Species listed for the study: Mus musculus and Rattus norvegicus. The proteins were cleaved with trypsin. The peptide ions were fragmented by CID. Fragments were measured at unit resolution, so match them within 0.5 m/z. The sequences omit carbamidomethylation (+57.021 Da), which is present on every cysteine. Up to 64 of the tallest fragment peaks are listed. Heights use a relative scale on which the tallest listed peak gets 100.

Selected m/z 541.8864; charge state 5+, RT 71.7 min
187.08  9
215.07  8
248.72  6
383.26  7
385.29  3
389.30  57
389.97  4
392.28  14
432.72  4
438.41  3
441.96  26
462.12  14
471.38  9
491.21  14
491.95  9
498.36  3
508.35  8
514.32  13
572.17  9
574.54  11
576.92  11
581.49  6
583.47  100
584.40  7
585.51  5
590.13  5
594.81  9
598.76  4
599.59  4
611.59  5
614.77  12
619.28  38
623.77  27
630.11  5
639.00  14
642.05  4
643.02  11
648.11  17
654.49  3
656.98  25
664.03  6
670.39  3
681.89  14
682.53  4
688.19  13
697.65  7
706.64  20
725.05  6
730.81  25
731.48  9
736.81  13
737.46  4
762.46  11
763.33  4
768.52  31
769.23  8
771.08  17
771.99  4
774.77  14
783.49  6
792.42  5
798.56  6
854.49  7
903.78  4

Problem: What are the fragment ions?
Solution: 383.26 -> y3+, 248.72 -> y4++, 682.53 -> y6+, 783.49 -> y7+, 392.28 -> y7++, 441.96 -> y8++, 583.47 -> y11++, 736.81 -> y19+++, 774.77 -> y20+++, 215.07 -> b2+, 385.29 -> b4+, 498.36 -> b5+, 656.98 -> b11++, 706.64 -> b12++, 771.08 -> b13++, 639.00 -> y12-H2O++, 768.52 -> y20-H2O+++, 187.08 -> a2+

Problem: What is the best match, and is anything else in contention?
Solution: TLVALFTDHQWVEPSVVTADLHAR (almost certain, 99%)

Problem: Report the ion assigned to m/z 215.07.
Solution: Ion: b2+. m/z: 215.07. Corresponds to the first 2 residues (TL), charge 1+.

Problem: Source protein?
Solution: Neuroligin-3 (Nlgn3, Q8BYM5, Mus musculus), residues 450 to 473; number of other genes with the same peptide: 2.

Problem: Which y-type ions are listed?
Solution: y3, y4, y6, y7, y8, y11, y19 and y20.

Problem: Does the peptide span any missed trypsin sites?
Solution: There are none.